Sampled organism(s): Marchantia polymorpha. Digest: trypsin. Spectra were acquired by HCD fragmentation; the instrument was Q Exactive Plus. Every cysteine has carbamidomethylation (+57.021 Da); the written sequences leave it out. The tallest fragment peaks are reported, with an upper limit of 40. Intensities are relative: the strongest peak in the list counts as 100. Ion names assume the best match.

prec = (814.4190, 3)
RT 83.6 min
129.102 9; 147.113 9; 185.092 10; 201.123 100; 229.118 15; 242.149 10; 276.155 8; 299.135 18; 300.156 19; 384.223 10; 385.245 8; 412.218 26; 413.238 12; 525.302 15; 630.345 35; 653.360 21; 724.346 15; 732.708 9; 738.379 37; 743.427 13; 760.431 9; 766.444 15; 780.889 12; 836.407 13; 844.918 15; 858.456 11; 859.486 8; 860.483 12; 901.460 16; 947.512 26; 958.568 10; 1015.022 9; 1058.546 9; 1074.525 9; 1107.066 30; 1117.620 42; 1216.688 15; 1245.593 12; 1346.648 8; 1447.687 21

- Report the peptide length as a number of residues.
  Length: 22 residues.

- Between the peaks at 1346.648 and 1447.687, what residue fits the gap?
  Gap 101.039: threonine (T), residue mass 101.048.

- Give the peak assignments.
  129.102: y1-H2O, 147.113: y1, 185.092: PS internal, 201.123: a2, 229.118: b2, 242.149: LQ internal, 276.155: y2, 299.135: PSN internal, 412.218: IPSN internal, 525.302: PSNLL internal, 630.345: y5, 653.360: PSNLLQ internal, 724.346: y13++, 738.379: y20+++, 743.427: y6, 780.889: y14++, 836.407: y15-NH3++, 844.918: y15++, 858.456: y7, 901.460: y16++, 1015.022: y18++, 1058.546: y19++, 1074.525: y9, 1107.066: y20++, 1245.593: y11, 1346.648: y12, 1447.687: y13

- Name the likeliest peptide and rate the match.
  1. DIPSNLLQITTGNSEDLPKEEK (confidence 99%)
Probable co-eluting peptide: EGLLVGISSGAATAAAIK (2+), giving 300.156: b3, 413.238: b4, 860.483: y10, 947.512: y11, 1117.620: y13, 1216.688: y14